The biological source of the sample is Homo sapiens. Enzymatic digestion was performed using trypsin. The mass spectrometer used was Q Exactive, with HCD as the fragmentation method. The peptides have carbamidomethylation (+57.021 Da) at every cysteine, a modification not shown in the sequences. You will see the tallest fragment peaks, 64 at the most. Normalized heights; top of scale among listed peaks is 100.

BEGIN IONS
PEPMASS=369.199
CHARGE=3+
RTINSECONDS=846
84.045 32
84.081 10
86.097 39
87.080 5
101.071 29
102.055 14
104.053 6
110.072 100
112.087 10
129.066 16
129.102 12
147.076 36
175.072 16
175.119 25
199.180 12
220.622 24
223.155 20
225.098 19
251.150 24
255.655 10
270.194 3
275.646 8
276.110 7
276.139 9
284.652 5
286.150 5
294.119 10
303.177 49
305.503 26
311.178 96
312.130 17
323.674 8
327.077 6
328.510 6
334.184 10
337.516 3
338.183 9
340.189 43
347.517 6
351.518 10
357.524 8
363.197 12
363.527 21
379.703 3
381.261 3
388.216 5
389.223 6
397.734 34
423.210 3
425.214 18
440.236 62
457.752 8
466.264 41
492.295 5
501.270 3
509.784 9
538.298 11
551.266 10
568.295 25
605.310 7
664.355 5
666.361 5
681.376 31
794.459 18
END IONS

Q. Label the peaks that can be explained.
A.
y1: 175.119
y2: 303.177
y3: 440.236
y3^2: 220.622
y4: 568.295
y4^2: 284.652
y5: 681.376
y6: 794.459
y6^2: 397.734
y7^2: 466.264
y7^3: 311.178
y8^2: 509.784
y8^3: 340.189
b2: 175.072
b3: 312.130
b4: 425.214
b5: 538.298
b6: 666.361
y2-NH3: 286.150
y3-NH3: 423.210
y4-NH3: 551.266
y4-NH3^2: 276.139
y5-NH3: 664.355
y6-NH3^2: 389.223
y7-NH3^2: 457.752
y8-NH3^2: 501.270
b3-H2O: 294.119
a2: 147.076
prec-H2O^3: 363.197
prec-NH3^3: 363.527
internal HL-CO: 223.155
internal SH: 225.098
internal HL: 251.150
internal SHL: 338.183
internal HLLQ: 492.295
imm Q-NH3: 84.045
imm L/I: 86.097
imm Q: 101.071
imm H: 110.072
imm R-NH3: 112.087

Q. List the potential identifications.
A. SSHLLQHQR (0.90) or SSHLIQHQR (0.10)